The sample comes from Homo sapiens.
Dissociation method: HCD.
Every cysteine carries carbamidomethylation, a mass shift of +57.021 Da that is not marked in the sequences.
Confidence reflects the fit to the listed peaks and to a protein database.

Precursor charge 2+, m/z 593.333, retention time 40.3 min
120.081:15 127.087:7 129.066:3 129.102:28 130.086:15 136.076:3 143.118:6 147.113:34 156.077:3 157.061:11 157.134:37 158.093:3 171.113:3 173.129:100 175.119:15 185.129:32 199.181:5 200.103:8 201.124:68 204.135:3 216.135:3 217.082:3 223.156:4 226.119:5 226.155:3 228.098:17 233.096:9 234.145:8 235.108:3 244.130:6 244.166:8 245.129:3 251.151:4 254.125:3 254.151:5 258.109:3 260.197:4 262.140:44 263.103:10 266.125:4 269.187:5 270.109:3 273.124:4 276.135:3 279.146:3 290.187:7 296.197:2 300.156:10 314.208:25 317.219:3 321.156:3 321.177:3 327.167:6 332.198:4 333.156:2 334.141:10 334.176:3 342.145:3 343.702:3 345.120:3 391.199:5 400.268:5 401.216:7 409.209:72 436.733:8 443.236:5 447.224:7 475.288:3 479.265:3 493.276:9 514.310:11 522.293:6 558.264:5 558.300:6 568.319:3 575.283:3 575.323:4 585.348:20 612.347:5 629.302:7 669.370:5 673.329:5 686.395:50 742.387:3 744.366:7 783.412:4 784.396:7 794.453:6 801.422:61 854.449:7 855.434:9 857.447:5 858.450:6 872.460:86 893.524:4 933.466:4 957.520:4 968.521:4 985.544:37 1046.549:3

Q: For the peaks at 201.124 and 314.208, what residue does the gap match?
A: With a residue mass of 113.084, leucine or isoleucine (L/I) matches the gap of 113.084.

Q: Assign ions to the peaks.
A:
m/z 147.113: y1 +K
m/z 244.166: y2 +P
m/z 400.268: y3 +R
m/z 514.310: y4 +N
m/z 585.348: y5 +A
m/z 686.395: y6 +T
m/z 343.702: y6^2+
m/z 801.422: y7 +D
m/z 401.216: y7^2+
m/z 872.460: y8 +A
m/z 436.733: y8^2+
m/z 985.544: y9 +L
m/z 493.276: y9^2+
m/z 201.124: b2 +SL
m/z 314.208: b3 +L
m/z 129.102: y1-H2O
m/z 130.086: y1-NH3
m/z 226.155: y2-H2O
m/z 568.319: y5-NH3
m/z 669.370: y6-NH3
m/z 783.412: y7-H2O
m/z 784.396: y7-NH3
m/z 854.449: y8-H2O
m/z 855.434: y8-NH3
m/z 968.521: y9-NH3
m/z 296.197: b3-H2O
m/z 173.129: a2
m/z 157.134: int LA-CO
m/z 185.129: int LA
m/z 217.082: int DT
m/z 300.156: int LAD
m/z 443.236: int TANR

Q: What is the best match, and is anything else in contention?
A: SLLADTANRPK
ID confidence: 99%

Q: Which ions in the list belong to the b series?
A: b2 and b3.

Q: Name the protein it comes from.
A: Serine/threonine-protein kinase PAK 5 (PAK5, Q9P286), residues 41 to 51.